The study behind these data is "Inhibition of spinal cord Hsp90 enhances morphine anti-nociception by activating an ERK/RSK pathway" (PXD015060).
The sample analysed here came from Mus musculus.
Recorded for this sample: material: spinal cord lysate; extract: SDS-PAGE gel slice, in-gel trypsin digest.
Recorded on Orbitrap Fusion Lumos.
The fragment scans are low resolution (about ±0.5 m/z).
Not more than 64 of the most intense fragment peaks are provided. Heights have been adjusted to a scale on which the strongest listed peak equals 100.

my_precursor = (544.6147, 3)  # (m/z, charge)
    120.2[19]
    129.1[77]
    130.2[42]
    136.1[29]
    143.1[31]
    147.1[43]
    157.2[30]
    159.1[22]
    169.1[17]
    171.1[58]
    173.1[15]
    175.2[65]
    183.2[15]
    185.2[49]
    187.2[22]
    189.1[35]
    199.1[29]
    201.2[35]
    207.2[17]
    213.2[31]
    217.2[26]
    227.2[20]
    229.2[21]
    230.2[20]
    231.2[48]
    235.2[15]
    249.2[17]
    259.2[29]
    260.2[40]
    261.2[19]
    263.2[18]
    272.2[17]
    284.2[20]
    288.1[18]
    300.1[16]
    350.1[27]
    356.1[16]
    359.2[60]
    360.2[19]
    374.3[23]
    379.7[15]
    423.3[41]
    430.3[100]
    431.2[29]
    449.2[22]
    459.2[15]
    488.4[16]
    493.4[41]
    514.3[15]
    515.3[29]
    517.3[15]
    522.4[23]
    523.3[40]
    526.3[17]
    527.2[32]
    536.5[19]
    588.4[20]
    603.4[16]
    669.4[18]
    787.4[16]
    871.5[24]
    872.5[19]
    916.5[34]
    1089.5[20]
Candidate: (-18.01)-EFDLTKEEDLAALR (0.99)
Molecular formula: C72H114N18O25 | Calculated monoisotopic mass: 1630.8203 Da | Explained intensity: 35% | Backbone bonds with an ion: 10 of 13 | From protein: Dynamin-like GTPase OPA1, mitochondrial (Opa1, P58281) | Residues: 347-360 | Organism: Mus musculus | Precursor neutral mass: 1630.822 Da | Order taken from the database: E1-F2, L4-T5, E8-D9
Peak assignments: y1 at 175.2; y2 at 288.1; y3 at 359.2; y4 at 430.3; y7 at 787.4; y8 at 916.5; b2 at 259.2; b3 at 374.3; b5 at 588.4; b7²⁺ at 423.3; b9 at 1089.5; y1-H2O at 157.2; y5-NH3 at 526.3; b3-H2O at 356.1; b9-H2O²⁺ at 536.5; a2 at 231.2; imm(F) at 120.2; y3 M+1 at 360.2; y4 M+1 at 431.2